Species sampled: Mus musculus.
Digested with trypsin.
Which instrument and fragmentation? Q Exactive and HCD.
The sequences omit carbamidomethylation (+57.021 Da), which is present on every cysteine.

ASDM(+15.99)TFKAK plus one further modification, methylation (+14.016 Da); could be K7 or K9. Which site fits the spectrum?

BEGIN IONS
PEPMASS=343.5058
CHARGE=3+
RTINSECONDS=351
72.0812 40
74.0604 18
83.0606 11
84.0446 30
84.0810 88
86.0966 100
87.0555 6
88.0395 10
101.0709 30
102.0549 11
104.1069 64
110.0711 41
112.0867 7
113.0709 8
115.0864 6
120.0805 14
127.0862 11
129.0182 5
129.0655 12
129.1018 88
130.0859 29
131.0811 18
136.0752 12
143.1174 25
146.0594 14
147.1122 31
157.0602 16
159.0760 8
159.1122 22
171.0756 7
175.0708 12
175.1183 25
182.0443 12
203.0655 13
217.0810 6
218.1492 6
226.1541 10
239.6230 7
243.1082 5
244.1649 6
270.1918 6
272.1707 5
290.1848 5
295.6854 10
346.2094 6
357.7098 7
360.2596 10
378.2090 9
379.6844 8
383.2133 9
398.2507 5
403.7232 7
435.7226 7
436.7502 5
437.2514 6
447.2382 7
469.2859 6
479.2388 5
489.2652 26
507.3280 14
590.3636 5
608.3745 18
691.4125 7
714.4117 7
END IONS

Modified at K7: ASDM(+15.99)TFK(+14.02)AK. There is a fit between y1++ at 74.0604, y1 at 147.1122 and y2 at 218.1492 and K7, and none between y1++ at 74.0604, y1 at 147.1122 and y2 at 218.1492 and K9.

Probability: 0.90
Peak labels:
ion	m/z
y1++	74.0604
immonium K-NH3	84.0810
immonium D	88.0395
immonium F	120.0805
y1-H2O	129.1018
y1-NH3	130.0859
a2	131.0811
y1	147.1122
b2	159.0760
y2	218.1492
y5-H2O++	295.6854
y6-CH4SO++	346.2094
y3	360.2596
y6++	378.2090
y7-CH4SO++	403.7232
y7++	435.7226
y8-CH4SO++	447.2382
y8++	479.2388
y4	507.3280
y5-H2O	590.3636
y5	608.3745
y6-CH4SO	691.4125